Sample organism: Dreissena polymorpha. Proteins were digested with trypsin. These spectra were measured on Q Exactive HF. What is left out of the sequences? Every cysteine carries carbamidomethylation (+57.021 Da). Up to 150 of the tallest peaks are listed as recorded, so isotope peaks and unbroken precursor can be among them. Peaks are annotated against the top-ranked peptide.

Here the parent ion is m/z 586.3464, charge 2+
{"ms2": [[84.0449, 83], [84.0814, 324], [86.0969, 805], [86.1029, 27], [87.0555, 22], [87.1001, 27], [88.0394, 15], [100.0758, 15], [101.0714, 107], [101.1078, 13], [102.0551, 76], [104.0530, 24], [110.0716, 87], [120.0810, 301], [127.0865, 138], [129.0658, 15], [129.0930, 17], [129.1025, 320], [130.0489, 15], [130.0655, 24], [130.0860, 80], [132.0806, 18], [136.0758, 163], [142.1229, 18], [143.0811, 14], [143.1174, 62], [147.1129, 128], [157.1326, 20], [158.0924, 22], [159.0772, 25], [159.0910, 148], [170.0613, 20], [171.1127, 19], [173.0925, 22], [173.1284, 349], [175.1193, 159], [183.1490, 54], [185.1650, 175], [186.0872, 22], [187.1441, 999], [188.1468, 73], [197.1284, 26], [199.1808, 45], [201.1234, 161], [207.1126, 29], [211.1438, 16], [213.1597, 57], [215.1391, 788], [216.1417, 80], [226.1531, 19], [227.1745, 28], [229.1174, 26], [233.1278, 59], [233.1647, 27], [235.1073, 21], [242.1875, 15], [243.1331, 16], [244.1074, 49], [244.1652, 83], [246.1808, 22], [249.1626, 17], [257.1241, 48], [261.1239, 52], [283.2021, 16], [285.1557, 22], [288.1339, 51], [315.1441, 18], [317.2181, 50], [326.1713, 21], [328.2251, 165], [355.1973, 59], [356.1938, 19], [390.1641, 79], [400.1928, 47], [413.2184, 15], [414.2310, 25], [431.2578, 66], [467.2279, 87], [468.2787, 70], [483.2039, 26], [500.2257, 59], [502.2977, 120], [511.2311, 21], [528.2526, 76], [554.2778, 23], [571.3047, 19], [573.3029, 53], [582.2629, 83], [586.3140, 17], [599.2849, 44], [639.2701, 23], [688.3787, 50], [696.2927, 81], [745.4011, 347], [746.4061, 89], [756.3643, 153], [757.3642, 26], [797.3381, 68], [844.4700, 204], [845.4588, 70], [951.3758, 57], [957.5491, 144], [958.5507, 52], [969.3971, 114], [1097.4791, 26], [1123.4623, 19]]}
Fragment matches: y1 +K = 147.11, y2 +V = 246.18, y3 +A = 317.22, y4 +N = 431.26, y5 +A = 502.30, y6 +W = 688.38, y7 +G = 745.40, y8 +V = 844.47, y9 +L = 957.55, b2 +TL = 215.14, b3 +L = 328.23, y1-H2O = 129.10, y1-NH3 = 130.09, y4-NH3 = 414.23, b2-H2O = 197.13, a2 = 187.14, internal AV-CO = 143.12, internal AN-CO = 158.09, internal AV = 171.11, internal LV-CO = 185.17, internal AN = 186.09, internal LL-CO = 199.18, internal LV = 213.16, internal LL = 227.17, internal GW = 244.11, internal ANA = 257.12, internal NAV = 285.16, internal GWA = 315.14, internal ANAV = 356.19, immonium K-NH3 = 84.08, immonium L/I = 86.10, immonium N = 87.06, immonium K = 101.11, immonium W = 159.09, immonium L/I isotope = 87.10, a2 isotope = 188.15, b2 isotope = 216.14, y7 isotope = 746.41, y9 isotope = 958.55
Leading candidate: TLLVGWANAVK, very strong
PTMs: none | Theoretical neutral mass: 1170.6761 Da | Precursor mass error: +1.8 ppm | Matched intensity: 60% | Bonds covered: 9 of 10 | Protein's organism: Dreissena polymorpha